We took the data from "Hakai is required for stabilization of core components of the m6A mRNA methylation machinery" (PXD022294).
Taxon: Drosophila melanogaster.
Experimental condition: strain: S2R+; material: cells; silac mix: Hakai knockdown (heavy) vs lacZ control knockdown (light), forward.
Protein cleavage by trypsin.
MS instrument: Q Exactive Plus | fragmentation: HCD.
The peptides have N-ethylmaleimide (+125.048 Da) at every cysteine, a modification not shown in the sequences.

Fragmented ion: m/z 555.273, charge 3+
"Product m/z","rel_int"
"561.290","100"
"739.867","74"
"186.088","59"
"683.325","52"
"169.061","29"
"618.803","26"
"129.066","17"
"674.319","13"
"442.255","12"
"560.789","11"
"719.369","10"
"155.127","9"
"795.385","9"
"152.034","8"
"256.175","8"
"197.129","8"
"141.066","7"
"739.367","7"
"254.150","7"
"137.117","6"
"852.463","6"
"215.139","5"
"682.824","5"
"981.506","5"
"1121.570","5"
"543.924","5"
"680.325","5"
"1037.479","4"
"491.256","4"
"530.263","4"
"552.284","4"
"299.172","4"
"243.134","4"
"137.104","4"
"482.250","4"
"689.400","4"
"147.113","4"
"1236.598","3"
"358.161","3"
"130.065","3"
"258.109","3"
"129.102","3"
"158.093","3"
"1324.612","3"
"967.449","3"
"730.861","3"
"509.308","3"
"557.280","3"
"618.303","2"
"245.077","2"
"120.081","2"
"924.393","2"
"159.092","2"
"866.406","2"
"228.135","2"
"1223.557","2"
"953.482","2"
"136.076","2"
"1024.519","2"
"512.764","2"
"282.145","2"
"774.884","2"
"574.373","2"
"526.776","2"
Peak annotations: 155.13 (y(1) +K(+8)), 256.18 (y(2) +T), 442.26 (y(3) +W), 557.28 (y(4) +D), 953.48 (y(7) +TR(+10)E), 1024.52 (y(8) +A), 512.76 (y(8)^2), 1121.57 (y(9) +P), 561.29 (y(9)^2), 1236.60 (y(10) +D), 618.80 (y(10)^2), 683.33 (y(11)^2 +E), 739.87 (y(12)^2 +I), 186.09 (b(2) +GQ), 299.17 (b(3) +I), 137.12 (y(1)-H2O), 552.28 (y(9)-H2O^2), 674.32 (y(11)-H2O^2), 730.86 (y(12)-H2O^2), 795.39 (y(13)-NH3^2), 169.06 (b(2)-NH3), 282.15 (b(3)-NH3), 158.09 (a(2)), 215.14 (internal IE-CO), 243.13 (internal IE), 245.08 (internal ED), 358.16 (internal IED), 680.33 (internal PATR(+10)ED), 159.09 (W immonium)
Sequence: GQIEDPATR(+10)EDWTK(+8)
Conf.: 0.99
Theoretical neutral mass: 1662.7968 Da
Bond coverage: 10 of 13
Order not fixed by the main ion series: G1-Q2, T8-E10